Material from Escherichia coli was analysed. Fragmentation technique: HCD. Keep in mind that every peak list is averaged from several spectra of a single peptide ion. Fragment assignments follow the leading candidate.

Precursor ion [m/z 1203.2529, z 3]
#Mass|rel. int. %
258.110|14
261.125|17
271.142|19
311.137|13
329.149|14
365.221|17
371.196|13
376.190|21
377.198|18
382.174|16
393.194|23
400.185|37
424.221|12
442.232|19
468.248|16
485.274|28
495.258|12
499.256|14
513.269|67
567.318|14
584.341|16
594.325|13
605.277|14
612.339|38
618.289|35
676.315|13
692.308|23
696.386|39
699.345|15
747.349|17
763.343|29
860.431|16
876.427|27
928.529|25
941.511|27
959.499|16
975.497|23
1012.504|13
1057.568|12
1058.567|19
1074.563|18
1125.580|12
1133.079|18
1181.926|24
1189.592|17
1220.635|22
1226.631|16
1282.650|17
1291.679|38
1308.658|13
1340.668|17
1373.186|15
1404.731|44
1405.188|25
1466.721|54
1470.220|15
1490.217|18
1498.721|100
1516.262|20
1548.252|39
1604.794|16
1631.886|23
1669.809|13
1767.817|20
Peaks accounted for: int GAE = 258.110, b4+ = 271.142, int AGAE = 329.149, int GAEL = 371.196, y7++ = 382.174, y3+ = 393.194, b5+ = 400.185, a6+ = 485.274, b6-H2O+ = 495.258, b6+ = 513.269, a7+ = 584.341, b7-H2O+ = 594.325, y5+ = 605.277, b7+ = 612.339, y6+ = 692.308, y7-CH4SO+ = 699.345, y7+ = 763.343, y8+ = 876.427, y9+ = 975.497, y18++ = 1012.504, y10+ = 1074.563, y20++ = 1133.079, prec-CH4SO+++ = 1181.926, y11+ = 1189.592, y23++ = 1282.650, y27-CH4SO++ = 1466.721, y26++ = 1470.220, y27-NH3++ = 1490.217, y27++ = 1498.721, y28-CH4SO++ = 1516.262, y28++ = 1548.252, y29++ = 1604.794, y16+ = 1767.817
Rank 1: AAGAELVGMEDLADQIKKGEMNFDVVIASPDAM(ox)R
Match probability: 95%
Modified residues: oxidation on M33
Matched intensity: 57%
Species: Escherichia coli
Order not fixed by the main ion series: A1-A4, M9-D11, L12-D14, Q15-I16, G19-F23, P30-D31, A32-R34